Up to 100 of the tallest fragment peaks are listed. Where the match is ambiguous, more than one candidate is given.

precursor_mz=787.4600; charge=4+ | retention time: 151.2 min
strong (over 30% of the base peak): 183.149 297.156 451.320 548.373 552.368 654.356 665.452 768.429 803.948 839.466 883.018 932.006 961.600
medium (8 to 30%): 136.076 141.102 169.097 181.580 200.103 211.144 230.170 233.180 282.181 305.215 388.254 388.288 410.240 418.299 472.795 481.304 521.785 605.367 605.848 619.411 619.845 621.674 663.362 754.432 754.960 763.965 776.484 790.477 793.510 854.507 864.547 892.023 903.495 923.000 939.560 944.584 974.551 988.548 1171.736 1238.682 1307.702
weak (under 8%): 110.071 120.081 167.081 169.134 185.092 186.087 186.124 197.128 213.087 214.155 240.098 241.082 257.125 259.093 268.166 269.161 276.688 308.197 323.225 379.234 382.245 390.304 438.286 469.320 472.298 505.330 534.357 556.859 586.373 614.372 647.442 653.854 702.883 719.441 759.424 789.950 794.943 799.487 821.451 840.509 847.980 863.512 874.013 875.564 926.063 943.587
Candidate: (tmtpro)-LSLTRS(ph)PVSPLAAQGIPLPAQLTK(tmtpro)
How sure: 0.98
Other possibilities: none close
Modified residues: a TMTpro tag on the N-terminus, phosphorylation on S6 and a TMTpro tag on K24; Theoretical neutral mass: 3145.8125 Da; Bonds covered: 18 of 23; Taxon: Homo sapiens; Measured neutral mass: 3145.811 Da; Order not shown by the fragments: L3-R5, P7-V8, P10-L11, P17-L18
Fragment assignments: y1 451.320; y2 552.368; y2²⁺ 276.688; y3 665.452; y4 793.510; y5 864.547; y6 961.600; y6²⁺ 481.304; y8 1171.736; y8²⁺ 586.373; b1 418.299; b2 505.330; b5 875.564; b5²⁺ 438.286; b6²⁺ 521.785; b8 1238.682; b8²⁺ 619.845; b9²⁺ 663.362; b11²⁺ 768.429; b12²⁺ 803.948; b13²⁺ 839.466; b14²⁺ 903.495; b15²⁺ 932.006; b16²⁺ 988.548; y2-H2O 534.357; y3-H2O 647.442; y4-NH3 776.484; y4-H2O²⁺ 388.254; y6-H2O 943.587; y6-H2O²⁺ 472.298; b6-H3PO4 944.584; b6-H3PO4²⁺ 472.795; b9-H2O 1307.702; b9-H3PO4²⁺ 614.372; b9-H2O²⁺ 654.356; b10-H2O²⁺ 702.883; b11-H3PO4²⁺ 719.441; b11-H2O²⁺ 759.424; b12-H3PO4²⁺ 754.960; b12-H2O²⁺ 794.943; b13-H3PO4²⁺ 790.477; b14-H3PO4²⁺ 854.507; b15-H3PO4²⁺ 883.018; b15-H2O²⁺ 923.000; b16-H3PO4²⁺ 939.560; a1 390.304; internal-PA-CO 141.102; internal-SP-H2O 167.081; internal-PA 169.097; internal-PV-CO 169.134; internal-PL-CO 183.149; internal-SP 185.092; internal-QG 186.087; internal-PV 197.128; internal-AQ 200.103; internal-PL 211.144; internal-AQG 257.125; internal-GIP 268.166; internal-PLA 282.181; internal-PAQ 297.156; internal-PLP 308.197; internal-PLPA 379.234; internal-LPAQ 410.240; cleaved tag 305.215

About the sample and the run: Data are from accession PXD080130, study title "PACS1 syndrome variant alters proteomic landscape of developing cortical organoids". The sample originates from Homo sapiens. Conditions of this sample: material: cortical organoids. enzyme=trypsin. These are HCD spectra acquired on Orbitrap Fusion Lumos.